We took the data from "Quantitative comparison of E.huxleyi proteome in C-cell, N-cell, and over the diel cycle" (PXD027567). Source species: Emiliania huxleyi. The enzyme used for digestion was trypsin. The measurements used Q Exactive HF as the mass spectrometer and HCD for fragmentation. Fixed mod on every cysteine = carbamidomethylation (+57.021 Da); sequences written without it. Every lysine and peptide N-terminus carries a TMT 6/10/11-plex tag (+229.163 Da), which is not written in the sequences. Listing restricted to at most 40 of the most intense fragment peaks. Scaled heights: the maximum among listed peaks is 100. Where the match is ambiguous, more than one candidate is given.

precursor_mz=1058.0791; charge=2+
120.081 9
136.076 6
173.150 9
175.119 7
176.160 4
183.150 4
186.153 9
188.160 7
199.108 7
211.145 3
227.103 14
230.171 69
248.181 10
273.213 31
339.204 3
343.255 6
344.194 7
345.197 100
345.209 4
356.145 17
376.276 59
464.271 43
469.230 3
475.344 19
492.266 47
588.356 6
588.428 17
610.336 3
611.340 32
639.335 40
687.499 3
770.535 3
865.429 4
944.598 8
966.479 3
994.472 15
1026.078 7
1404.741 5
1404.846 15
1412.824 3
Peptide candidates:
1. DFFPEEISSM(+15.99)VLVK [confident]
Modifications: oxidation on M10
Molecular formula: C92[13C]8H157N17[15N]2O28S
Intensity explained: 79%
Backbone bonds with an ion: 9 of 13
Order not shown by the fragments: P4-E5, I7-M10
Ion assignments:
120.081 9 immonium F
136.076 6 n/a
173.150 9 n/a
175.119 7 n/a
176.160 4 n/a
183.150 4 n/a
186.153 9 n/a
188.160 7 n/a
199.108 7 internal PE-CO
211.145 3 n/a
227.103 14 internal PE
230.171 69 cleaved tag
248.181 10 n/a
273.213 31 n/a
339.204 3 n/a
343.255 6 n/a
344.194 7 n/a
345.197 100 b1
345.209 4 n/a
356.145 17 internal PEE
376.276 59 y1
464.271 43 a2
469.230 3 internal PEEI
475.344 19 y2
492.266 47 b2
588.356 6 n/a
588.428 17 y3
610.336 3 n/a
611.340 32 a3
639.335 40 b3
687.499 3 y4
770.535 3 y5-CH4SO
865.429 4 b5
944.598 8 y7-CH4SO
966.479 3 a6
994.472 15 b6
1026.078 7 precursor-CH4SO(2+)
1404.741 5 n/a
1404.846 15 n/a
1412.824 3 y11-CH4SO